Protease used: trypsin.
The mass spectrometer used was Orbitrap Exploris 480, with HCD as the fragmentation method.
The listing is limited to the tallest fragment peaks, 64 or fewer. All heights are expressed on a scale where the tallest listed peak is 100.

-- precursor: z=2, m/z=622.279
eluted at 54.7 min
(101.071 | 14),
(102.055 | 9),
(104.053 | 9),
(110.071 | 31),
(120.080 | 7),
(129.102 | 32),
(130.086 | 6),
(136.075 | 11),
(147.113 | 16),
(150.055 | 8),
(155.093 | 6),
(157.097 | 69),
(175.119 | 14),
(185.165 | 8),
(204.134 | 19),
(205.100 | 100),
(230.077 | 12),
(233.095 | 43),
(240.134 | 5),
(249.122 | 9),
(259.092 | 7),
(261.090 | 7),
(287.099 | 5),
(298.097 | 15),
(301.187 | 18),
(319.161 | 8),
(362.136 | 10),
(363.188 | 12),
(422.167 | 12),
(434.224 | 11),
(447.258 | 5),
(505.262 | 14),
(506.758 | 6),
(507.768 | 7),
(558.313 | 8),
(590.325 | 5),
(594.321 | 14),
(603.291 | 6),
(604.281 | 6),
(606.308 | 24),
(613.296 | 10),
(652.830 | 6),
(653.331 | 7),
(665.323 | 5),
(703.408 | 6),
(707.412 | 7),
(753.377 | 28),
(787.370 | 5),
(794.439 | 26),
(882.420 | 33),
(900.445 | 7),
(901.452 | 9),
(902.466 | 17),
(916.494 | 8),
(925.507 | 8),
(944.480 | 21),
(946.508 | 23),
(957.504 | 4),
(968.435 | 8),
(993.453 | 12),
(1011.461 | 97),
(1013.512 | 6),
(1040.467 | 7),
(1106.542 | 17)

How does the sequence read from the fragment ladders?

Converting the precursor at m/z 622.279 (2+) to neutral mass gives 1242.543 Da.

y-ion series, C-terminus onward, starting at 19.018 (water plus a proton):
y1 147.113: +128.095 = K
y3 363.188: +216.075 = a gap (could be D + T, or E + S, in either order)
y4 434.224: +71.036 = A
y5 505.262: +71.038 = A
y6 606.308: +101.046 = T
y7 753.377: +147.069 = F
y8 882.420: +129.043 = E
y9 1011.461: +129.041 = E
Final y -> MH+: 232.09 = a gap (could be M + T, in either order)

Stepping through the b ions from the N-terminus, beginning from a proton (1.007):
b2 233.095: +232.088 = a gap (could be M + T, in either order)
b3 362.136: +129.041 = E

The steps fix [gap 232.088]EEFTAA[gap 216.075]K, where a mass stands for residues that they leave open.

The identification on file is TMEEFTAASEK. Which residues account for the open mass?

232.088 = TM (calculated 232.088)
216.075 = SE (calculated 216.075)
Total: 1242.544 Da calculated, 1242.543 Da from the precursor.

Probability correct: 99%
Fragment annotation: 147.113 = y_1, 363.188 = y_3, 434.224 = y_4, 505.262 = y_5, 606.308 = y_6, 753.377 = y_7, 882.420 = y_8, 1011.461 = y_9, 233.095 = b_2, 362.136 = b_3, 129.102 = y_1-H2O, 130.086 = y_1-NH3, 993.453 = y_9-H2O, 205.100 = a_2, 249.122 = int(FT), 259.092 = int(EE), 261.090 = int(ME), 102.055 = E immonium, 104.053 = M immonium, 120.080 = F immonium
Likely interfering peptide: HC(cam)GWLTAATAR (2+, m/z 622.30): 175.119 = y_1, 298.097 = b_2, 590.325 = y_6, 703.408 = y_7, 946.508 = y_9, 1106.542 = y_10